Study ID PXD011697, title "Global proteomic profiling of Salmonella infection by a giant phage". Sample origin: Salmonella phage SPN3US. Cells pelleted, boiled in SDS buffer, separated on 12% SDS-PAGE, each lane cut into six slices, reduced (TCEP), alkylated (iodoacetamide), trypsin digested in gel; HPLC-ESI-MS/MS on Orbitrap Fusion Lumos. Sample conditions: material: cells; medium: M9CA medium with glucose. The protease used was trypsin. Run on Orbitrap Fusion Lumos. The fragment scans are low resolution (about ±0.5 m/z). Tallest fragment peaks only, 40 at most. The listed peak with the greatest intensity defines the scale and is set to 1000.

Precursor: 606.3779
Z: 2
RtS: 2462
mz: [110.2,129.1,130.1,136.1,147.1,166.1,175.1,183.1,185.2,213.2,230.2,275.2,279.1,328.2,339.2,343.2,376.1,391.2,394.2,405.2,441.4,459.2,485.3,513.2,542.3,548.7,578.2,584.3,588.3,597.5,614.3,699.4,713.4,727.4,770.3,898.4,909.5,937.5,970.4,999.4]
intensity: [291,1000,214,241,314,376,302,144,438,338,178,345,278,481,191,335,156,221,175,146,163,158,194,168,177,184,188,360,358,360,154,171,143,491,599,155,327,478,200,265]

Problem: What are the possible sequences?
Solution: NRLETLPLKK
ID confidence: 0.99

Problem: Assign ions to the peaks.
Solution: 129.1 [y1-H2O], 147.1 [y1], 275.2 [y2], 485.3 [y4], 513.2 [b4], 597.5 [parent-H2O 2+], 614.3 [b5], 699.4 [y6], 727.4 [b6], 937.5 [b8]

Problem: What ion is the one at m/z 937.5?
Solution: The signal at m/z 937.5 is annotated b8: the first 8 residues (NRLETLPL), charge 1+.

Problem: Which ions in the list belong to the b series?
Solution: b4, b5, b6 and b8.

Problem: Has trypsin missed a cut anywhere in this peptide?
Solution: The count is 2, after R2 and K9.

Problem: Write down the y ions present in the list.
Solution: y1, y2, y4 and y6.